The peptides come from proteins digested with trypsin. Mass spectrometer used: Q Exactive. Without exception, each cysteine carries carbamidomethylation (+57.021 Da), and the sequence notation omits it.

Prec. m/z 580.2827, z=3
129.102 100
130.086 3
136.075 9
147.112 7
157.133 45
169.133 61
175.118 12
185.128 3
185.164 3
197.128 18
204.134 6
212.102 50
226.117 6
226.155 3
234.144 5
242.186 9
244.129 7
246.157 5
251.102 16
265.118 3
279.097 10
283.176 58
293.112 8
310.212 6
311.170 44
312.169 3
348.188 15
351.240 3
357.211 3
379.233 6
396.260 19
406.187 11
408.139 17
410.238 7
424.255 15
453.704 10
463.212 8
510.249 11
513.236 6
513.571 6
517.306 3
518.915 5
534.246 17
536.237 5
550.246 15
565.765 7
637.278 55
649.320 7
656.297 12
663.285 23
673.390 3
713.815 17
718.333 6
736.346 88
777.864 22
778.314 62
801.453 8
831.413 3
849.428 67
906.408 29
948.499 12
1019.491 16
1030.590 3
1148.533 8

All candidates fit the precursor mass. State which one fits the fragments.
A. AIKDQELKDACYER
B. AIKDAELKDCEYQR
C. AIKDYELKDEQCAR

The answer is C, AIKDYELKDEQCAR.

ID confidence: 0.90
Marked peaks: 136.08 is imm(Y), 157.13 is a2, 175.12 is y1, 185.13 is b2, 246.16 is y2, 357.21 is int(IKD), 406.19 is y3, 408.14 is int(DYE), 410.24 is b4-H2O, 453.70 is y7^2, 510.25 is y8^2, 534.25 is y4, 536.24 is int(KDYE), 565.77 is y9-H2O^2, 656.30 is y10^2, 663.29 is y5, 713.82 is y11^2, 777.86 is y12^2, 778.31 is y6, 906.41 is y7, 1019.49 is y8, 1148.53 is y9
Probable co-eluting peptide: GGPVIVSSDNSK (2+), giving 147.11 is y1, 212.10 is b3, 234.14 is y2, 311.17 is b4, 348.19 is y3, 424.26 is b5, 463.21 is y4, 550.25 is y5, 637.28 is y6, 736.35 is y7, 849.43 is y8, 948.50 is y9